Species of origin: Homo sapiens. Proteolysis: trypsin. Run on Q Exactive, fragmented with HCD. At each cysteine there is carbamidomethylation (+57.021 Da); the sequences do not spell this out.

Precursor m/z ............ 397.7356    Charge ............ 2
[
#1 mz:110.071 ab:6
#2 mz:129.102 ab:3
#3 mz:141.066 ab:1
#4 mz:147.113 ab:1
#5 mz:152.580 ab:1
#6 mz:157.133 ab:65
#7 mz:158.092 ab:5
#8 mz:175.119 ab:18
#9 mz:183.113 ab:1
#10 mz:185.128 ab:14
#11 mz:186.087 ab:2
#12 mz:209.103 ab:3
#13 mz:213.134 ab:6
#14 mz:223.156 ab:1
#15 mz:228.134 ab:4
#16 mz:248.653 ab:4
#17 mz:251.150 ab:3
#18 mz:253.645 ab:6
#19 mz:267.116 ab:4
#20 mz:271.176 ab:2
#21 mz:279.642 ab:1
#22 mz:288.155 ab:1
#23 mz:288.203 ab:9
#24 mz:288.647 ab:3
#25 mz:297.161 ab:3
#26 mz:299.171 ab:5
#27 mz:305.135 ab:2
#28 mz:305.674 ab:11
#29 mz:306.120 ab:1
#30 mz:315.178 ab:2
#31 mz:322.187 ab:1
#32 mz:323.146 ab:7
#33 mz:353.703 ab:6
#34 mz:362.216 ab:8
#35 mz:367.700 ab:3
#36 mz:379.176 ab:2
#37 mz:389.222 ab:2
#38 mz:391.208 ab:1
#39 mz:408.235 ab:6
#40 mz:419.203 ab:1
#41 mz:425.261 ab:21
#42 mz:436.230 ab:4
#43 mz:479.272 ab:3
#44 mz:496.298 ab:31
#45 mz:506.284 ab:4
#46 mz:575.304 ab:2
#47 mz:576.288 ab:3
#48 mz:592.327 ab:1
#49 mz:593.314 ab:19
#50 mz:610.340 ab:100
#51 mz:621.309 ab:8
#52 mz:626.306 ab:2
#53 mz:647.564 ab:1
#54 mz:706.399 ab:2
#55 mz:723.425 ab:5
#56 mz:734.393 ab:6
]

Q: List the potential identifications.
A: ALNAHLR (prob. 99%)

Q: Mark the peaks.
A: {"y5": 610.340, "a2": 157.133, "y4": 496.298, "y3": 425.261, "y5-17": 593.314, "y1": 175.119, "b2": 185.128, "y5(2+)": 305.674, "y2": 288.203, "y6(2+)": 362.216, "NAH internal": 323.146, "y3-17": 408.235, "immonium H": 110.071, "y6-17(2+)": 353.703, "y1-17": 158.092, "y6": 723.425, "b3": 299.171, "y4(2+)": 248.653, "LN internal": 228.134, "LNAH internal": 436.230, "y5-17(2+)": 297.161, "y4-17": 479.272, "AH internal": 209.103, "HL internal": 251.150, "y6-17": 706.399, "NA internal": 186.087, "p-17(2+)": 389.222, "a3": 271.176, "AHL internal": 322.187, "HL-28 internal": 223.156}

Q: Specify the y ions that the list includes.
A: y1, y2, y3, y4, y5 and y6.